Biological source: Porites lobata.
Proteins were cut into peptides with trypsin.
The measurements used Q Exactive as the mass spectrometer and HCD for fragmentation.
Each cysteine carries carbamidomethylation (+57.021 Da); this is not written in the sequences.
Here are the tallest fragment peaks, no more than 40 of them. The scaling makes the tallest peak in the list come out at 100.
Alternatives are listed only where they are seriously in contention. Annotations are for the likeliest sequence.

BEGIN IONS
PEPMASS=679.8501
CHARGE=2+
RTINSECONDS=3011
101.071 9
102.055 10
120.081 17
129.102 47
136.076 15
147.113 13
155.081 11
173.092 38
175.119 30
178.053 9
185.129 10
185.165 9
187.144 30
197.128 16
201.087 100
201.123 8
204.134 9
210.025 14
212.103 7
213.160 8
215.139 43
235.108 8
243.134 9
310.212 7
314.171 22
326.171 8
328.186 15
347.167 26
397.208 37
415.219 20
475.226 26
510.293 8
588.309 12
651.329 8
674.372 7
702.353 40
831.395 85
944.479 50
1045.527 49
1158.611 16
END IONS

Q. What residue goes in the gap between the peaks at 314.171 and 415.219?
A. The residue mass of threonine (T) is 101.048, which matches the gap of 101.048.

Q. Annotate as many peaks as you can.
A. [(201.09, "b(2)"), (831.40, "y(7)"), (944.48, "y(8)"), (1045.53, "y(9)"), (215.14, "int LT"), (702.35, "y(6)"), (173.09, "a(2)"), (397.21, "b(4)-H2O"), (187.14, "int LT-CO"), (175.12, "y(1)"), (347.17, "y(3)"), (475.23, "y(4)"), (314.17, "b(3)"), (415.22, "b(4)"), (197.13, "int LT-H2O"), (1158.61, "y(10)"), (588.31, "y(5)"), (102.06, "imm E"), (101.07, "imm Q"), (243.13, "int EL"), (510.29, "b(5)-H2O")]

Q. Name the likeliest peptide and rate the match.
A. AELTIENIQGDR
Match confidence: 0.99